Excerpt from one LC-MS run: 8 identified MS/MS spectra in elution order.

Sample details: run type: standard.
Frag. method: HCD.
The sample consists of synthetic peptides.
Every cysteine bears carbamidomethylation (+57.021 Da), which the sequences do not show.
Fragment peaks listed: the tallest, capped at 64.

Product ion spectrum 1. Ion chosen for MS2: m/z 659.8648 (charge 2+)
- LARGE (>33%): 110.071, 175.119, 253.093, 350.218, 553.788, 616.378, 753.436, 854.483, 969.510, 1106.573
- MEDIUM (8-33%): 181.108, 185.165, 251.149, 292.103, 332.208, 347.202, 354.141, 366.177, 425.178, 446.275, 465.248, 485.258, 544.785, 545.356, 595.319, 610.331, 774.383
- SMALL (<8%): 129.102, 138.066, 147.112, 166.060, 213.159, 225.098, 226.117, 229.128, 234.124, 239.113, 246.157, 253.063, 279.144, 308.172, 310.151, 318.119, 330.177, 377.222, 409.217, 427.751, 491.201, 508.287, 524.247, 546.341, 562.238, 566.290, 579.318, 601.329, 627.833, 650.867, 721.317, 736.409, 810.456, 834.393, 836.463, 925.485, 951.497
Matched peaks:
  175.119 y1
  246.157 y2
  347.202 y3
  446.275 y4
  616.378 y6
  753.436 y7
  377.222 y7^2
  854.483 y8
  427.751 y8^2
  969.510 y9
  485.258 y9^2
  1106.573 y10
  553.788 y10^2
  610.331 y11^2
  213.159 b2
  350.218 b3
  465.248 b4
  566.290 b5
  774.383 b7
  229.128 y2-NH3
  330.177 y3-NH3
  736.409 y7-NH3
  836.463 y8-H2O
  951.497 y9-H2O
  544.785 y10-H2O^2
  601.329 y11-H2O^2
  332.208 b3-H2O
  185.165 a2
  650.867 precursor-H2O^2
  225.098 HD-CO internal
  239.113 TH internal
  251.149 LH internal
  253.093 HD internal
  308.172 HAV internal
  310.151 THA internal
  354.141 HDT internal
  366.177 LHD internal
  409.217 THAV internal
  425.178 DTHA internal
  491.201 HDTH internal
  110.071 imm(H)
Peptide call: VLHDTHAVVTAR
Probability: 0.99

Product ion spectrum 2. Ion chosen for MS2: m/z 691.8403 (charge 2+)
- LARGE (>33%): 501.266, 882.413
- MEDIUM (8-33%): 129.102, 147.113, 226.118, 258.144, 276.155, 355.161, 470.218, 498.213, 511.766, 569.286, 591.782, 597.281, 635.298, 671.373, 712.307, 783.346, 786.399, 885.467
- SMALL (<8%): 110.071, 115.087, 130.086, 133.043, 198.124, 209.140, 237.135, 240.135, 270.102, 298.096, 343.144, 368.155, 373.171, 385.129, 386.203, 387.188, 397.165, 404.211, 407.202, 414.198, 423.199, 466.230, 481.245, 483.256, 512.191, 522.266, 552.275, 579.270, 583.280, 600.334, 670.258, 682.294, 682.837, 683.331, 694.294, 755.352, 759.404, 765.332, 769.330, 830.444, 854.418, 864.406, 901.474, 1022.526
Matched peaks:
  147.113 y1
  276.155 y2
  404.211 y3
  501.266 y4
  600.334 y5
  671.373 y6
  786.399 y7
  885.467 y8
  1022.526 y9
  511.766 y9^2
  591.782 y10^2
  635.298 y11^2
  498.213 b4
  597.281 b5
  712.307 b6
  783.346 b7
  882.413 b8
  129.102 y1-H2O
  130.086 y1-NH3
  258.144 y2-H2O
  386.203 y3-H2O
  387.188 y3-NH3
  483.256 y4-H2O
  343.144 b3-H2O
  579.270 b5-H2O
  694.294 b6-H2O
  765.332 b7-H2O
  864.406 b8-H2O
  470.218 a4
  569.286 a5
  755.352 a7
  854.418 a8
  682.837 precursor-H2O^2
  683.331 precursor-NH3^2
  198.124 PQ-CO internal
  209.140 HV-CO internal
  226.118 PQ internal
  237.135 HV internal
  270.102 CH-CO internal
  298.096 CH internal
  355.161 PQE internal
  385.129 SCH internal
  397.165 CHV internal
  423.199 HVDA internal
  512.191 CHVD internal
  110.071 imm(H)
  133.043 imm(C(cam))
Peptide call: LSCHVDAVPQEK
Probability: 0.99

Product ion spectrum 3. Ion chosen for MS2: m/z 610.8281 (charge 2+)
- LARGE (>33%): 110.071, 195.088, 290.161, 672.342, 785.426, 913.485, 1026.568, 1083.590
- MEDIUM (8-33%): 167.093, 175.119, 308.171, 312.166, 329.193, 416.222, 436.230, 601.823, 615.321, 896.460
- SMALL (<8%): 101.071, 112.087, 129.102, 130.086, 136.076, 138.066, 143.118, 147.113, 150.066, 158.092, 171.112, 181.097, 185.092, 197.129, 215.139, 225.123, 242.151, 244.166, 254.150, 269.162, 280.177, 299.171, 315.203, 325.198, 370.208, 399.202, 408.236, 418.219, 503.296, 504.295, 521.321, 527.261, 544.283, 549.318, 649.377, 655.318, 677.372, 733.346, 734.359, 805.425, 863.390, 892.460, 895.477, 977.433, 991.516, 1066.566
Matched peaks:
  175.119 y1
  329.193 y3
  416.222 y4
  544.283 y5
  615.321 y6
  672.342 y7
  785.426 y8
  913.485 y9
  1026.568 y10
  1083.590 y11
  195.088 b2
  308.171 b3
  436.230 b4
  549.318 b5
  677.372 b7
  805.425 b8
  892.460 b9
  158.092 y1-NH3
  312.166 y3-NH3
  399.202 y4-NH3
  527.261 y5-NH3
  655.318 y7-NH3
  895.477 y9-H2O
  896.460 y9-NH3
  1066.566 y11-NH3
  290.161 b3-H2O
  418.219 b4-H2O
  167.093 a2
  280.177 a3
  408.236 a4
  521.321 a5
  649.377 a7
  601.823 precursor-H2O^2
  143.118 GL-CO internal
  171.112 GL internal
  185.092 SP internal
  242.151 LQ internal
  299.171 GLQ internal
  370.208 QLGA internal
  101.071 imm(Q)
  110.071 imm(H)
  112.087 imm(R-NH3)
Peptide call: HGLQLGAQSPGR
Probability: 0.99

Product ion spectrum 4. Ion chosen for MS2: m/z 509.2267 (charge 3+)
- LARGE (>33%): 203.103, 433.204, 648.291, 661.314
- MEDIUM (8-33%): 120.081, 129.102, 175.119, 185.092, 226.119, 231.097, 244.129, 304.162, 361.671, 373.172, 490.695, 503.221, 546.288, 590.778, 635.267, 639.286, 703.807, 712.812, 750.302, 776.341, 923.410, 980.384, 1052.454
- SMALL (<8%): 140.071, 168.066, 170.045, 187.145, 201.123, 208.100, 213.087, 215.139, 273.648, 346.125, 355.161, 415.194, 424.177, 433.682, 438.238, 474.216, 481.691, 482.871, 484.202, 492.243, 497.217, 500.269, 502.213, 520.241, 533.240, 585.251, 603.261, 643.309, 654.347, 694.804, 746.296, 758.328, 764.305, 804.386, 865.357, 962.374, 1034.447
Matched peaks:
  175.119 y1
  304.162 y2
  433.204 y3
  546.288 y4
  273.648 y4^2
  661.314 y5
  776.341 y6
  923.410 y7
  1052.454 y8
  590.778 y9^2
  648.291 y10^2
  712.812 y11^2
  231.097 b2
  346.125 b3
  474.216 b4
  603.261 b5
  865.357 b7
  980.384 b8
  490.695 b8^2
  415.194 y3-H2O
  208.100 y3-H2O^2
  643.309 y5-H2O
  758.328 y6-H2O
  1034.447 y8-H2O
  639.286 y10-H2O^2
  703.807 y11-H2O^2
  213.087 b2-H2O
  585.251 b5-H2O
  424.177 b7-H2O^2
  962.374 b8-H2O
  481.691 b8-H2O^2
  203.103 a2
  503.221 precursor-H2O^3
  244.129 DK internal
  355.161 EDK-H2O internal
  373.172 EDK internal
  502.213 EDKE internal
  520.241 DKEF internal
  120.081 imm(F)
Peptide call: TEDKEFDDLEER
Probability: 0.99

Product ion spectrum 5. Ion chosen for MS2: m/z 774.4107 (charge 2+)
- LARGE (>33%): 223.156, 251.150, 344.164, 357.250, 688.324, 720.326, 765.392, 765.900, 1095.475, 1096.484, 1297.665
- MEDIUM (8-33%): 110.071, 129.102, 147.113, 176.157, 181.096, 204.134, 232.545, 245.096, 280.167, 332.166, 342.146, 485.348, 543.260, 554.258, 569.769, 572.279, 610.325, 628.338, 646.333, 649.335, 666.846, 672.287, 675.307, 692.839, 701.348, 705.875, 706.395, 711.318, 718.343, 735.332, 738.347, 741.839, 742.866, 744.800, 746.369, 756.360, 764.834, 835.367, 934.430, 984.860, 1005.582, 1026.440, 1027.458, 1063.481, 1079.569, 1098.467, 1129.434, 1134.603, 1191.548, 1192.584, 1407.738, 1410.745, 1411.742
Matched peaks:
  147.113 y1
  357.250 y3
  485.348 y4
  1134.603 y9
  1297.665 y10
  649.335 y10^2
  1410.745 y11
  705.875 y11^2
  251.150 b2
  543.260 b4
  672.287 b5
  835.367 b6
  934.430 b7
  1063.481 b8
  1191.548 b9
  701.348 b11^2
  129.102 y1-H2O
  692.839 b11-NH3^2
  223.156 a2
  765.392 precursor-H2O^2
  765.900 precursor-NH3^2
  110.071 imm(H)
  1411.742 y11 iso1
Peptide call: HLYEEYVEKPLK
Probability: 0.99

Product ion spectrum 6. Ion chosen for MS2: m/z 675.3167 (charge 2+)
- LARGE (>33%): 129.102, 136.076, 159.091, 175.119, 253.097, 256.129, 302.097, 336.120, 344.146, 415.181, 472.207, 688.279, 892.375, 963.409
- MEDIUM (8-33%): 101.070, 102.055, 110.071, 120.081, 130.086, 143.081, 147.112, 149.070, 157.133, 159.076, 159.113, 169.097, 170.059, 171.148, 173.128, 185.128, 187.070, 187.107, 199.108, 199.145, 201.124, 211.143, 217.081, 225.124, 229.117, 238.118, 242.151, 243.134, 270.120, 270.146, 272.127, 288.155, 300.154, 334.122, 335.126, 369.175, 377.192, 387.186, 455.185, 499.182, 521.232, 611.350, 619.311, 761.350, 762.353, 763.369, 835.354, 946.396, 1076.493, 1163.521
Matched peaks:
  175.119 y1
  472.207 y3
  688.279 y5
  835.354 y6
  892.375 y7
  963.409 y8
  1076.493 y9
  1163.521 y10
  187.107 b2
  455.185 y3-NH3
  946.396 y8-NH3
  169.097 b2-H2O
  256.129 b3-H2O
  159.113 a2
  242.151 LAG internal
  270.146 SSL-H2O internal
  288.155 SSL internal
  110.071 imm(H)
  120.081 imm(F)
Peptide call: VSSLAGFTDCHR
Probability: 0.99

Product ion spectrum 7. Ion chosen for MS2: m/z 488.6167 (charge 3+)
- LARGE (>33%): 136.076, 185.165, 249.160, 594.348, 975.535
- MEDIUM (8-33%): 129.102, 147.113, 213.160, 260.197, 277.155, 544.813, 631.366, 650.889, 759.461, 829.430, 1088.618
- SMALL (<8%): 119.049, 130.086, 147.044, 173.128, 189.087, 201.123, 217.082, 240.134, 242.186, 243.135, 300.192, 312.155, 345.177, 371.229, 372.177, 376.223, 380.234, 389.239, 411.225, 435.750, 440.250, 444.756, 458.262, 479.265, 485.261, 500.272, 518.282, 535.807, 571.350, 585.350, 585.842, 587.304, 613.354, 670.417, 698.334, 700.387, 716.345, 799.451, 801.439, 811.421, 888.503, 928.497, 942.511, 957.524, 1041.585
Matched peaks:
  147.113 y1
  260.197 y2
  389.239 y3
  518.282 y4
  631.366 y5
  759.461 y6
  380.234 y6^2
  888.503 y7
  444.756 y7^2
  975.535 y8
  1088.618 y9
  544.813 y9^2
  594.348 y10^2
  650.889 y11^2
  277.155 b2
  376.223 b3
  129.102 y1-H2O
  130.086 y1-NH3
  242.186 y2-H2O
  371.229 y3-H2O
  500.272 y4-H2O
  613.354 y5-H2O
  435.750 y7-H2O^2
  957.524 y8-H2O
  479.265 y8-H2O^2
  535.807 y9-H2O^2
  249.160 a2
  173.128 IS-CO internal
  185.165 LV-CO internal
  189.087 SE-CO internal
  201.123 IS internal
  213.160 LV internal
  217.082 SE internal
  243.135 LE internal
  300.192 VIS internal
  345.177 SEK internal
  372.177 LEE internal
  458.262 ISEK internal
  485.261 LEEI internal
  136.076 imm(Y)
Peptide call: YLVISEKLEEIK
Probability: 0.99

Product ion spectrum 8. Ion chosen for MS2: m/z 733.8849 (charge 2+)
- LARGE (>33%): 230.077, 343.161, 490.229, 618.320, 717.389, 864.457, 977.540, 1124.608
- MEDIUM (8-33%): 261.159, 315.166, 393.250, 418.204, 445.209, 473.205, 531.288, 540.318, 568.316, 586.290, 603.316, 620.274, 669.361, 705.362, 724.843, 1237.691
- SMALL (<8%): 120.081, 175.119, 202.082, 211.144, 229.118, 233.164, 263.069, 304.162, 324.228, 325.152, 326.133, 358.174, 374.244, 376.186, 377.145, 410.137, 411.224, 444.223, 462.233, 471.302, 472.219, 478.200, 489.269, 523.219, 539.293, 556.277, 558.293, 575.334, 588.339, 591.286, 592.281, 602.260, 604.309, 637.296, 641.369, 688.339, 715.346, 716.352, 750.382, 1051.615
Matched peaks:
  175.119 y1
  304.162 y2
  418.204 y3
  531.288 y4
  618.320 y5
  717.389 y6
  864.457 y7
  977.540 y8
  489.269 y8^2
  1124.608 y9
  1237.691 y10
  230.077 b2
  343.161 b3
  490.229 b4
  603.316 b5
  750.382 b6
  325.152 b3-H2O
  326.133 b3-NH3
  472.219 b4-H2O
  473.205 b4-NH3
  586.290 b5-NH3
  202.082 a2
  315.166 a3
  462.233 a4
  229.118 DL internal
  233.164 LF-CO internal
  261.159 LF internal
  374.244 LFL internal
  376.186 DLF internal
  120.081 imm(F)
Peptide call: NDLFLFVSINER
Probability: 0.99